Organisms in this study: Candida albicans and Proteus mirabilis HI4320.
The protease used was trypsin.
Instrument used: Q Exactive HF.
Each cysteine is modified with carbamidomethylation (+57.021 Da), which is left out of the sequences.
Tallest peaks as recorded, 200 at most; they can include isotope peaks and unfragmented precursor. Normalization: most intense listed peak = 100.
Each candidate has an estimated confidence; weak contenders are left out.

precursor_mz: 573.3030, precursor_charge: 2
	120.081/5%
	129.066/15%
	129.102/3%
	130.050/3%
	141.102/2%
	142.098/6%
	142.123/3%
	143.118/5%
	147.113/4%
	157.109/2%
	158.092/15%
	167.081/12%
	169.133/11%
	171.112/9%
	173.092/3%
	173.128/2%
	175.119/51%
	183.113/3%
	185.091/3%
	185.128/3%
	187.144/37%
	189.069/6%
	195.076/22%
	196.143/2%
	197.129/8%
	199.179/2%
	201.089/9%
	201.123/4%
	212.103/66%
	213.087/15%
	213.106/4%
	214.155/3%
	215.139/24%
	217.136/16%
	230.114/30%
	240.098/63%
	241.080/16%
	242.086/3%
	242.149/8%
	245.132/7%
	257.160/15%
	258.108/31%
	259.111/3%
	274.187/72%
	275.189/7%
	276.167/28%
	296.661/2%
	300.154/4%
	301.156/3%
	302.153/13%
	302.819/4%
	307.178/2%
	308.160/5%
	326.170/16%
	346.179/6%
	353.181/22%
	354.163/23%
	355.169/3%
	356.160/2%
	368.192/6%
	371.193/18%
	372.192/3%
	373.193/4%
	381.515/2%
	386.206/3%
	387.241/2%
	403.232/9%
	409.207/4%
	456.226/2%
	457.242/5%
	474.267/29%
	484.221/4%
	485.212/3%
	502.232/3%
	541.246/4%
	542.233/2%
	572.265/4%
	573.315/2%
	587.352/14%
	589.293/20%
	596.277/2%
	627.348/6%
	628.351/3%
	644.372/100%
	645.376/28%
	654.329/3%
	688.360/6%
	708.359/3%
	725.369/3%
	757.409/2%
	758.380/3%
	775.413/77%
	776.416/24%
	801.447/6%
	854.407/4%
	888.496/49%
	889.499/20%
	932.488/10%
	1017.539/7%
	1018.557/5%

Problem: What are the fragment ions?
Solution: y1 +R at 175.119; y2 +V at 274.187; y3 +E at 403.232; y4 +A at 474.267; y5 +L at 587.352; y6 +G at 644.372; y7 +M at 775.413; y8 +I at 888.496; y9 +E at 1017.539; b2 +QE at 258.108; b3 +I at 371.193; b4 +M at 502.232; y1-H2O at 157.109; y1-NH3 at 158.092; y2-NH3 at 257.160; y3-NH3 at 386.206; y4-NH3 at 457.242; y6-NH3 at 627.348; y7-H2O at 757.409; y7-NH3 at 758.380; b2-H2O at 240.098; b2-NH3 at 241.080; b3-H2O at 353.181; b3-NH3 at 354.163; b4-H2O at 484.221; b5-H2O at 541.246; b5-NH3 at 542.233; b6-H2O at 654.329; b7-H2O at 725.369; b8-H2O at 854.407; a2 at 230.114; GL-CO internal at 143.118; GL internal at 171.112; AE-CO internal at 173.092; LA internal at 185.128; MG internal at 189.069; AE internal at 201.089; IM-CO internal at 217.136; GLA internal at 242.149; IM internal at 245.132; AEV internal at 300.154; IMG internal at 302.153; MGLA internal at 373.193; b2 isotope at 259.111; y2 isotope at 275.189; b3-NH3 isotope at 355.169; b3 isotope at 372.192; y6-NH3 isotope at 628.351; y6 isotope at 645.376; y7 isotope at 776.416; y8 isotope at 889.499

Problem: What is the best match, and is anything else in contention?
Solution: QEIMGLAEVR
Assignment confidence: 99%

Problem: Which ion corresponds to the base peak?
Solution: You are looking at y6 at m/z 644.372, which corresponds to the last 6 residues (GLAEVR), charge 1+.

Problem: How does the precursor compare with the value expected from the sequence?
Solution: Using the theoretical m/z of 573.3028, one obtains an error of +0.4 ppm.

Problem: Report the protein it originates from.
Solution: Translation initiation factor IF-2 (infB, B4F2B9, Proteus mirabilis), residues 818 to 827.

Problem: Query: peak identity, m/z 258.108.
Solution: The peak at m/z 258.108 is assigned to b2, which represents the first 2 residues (QE), charge 1+.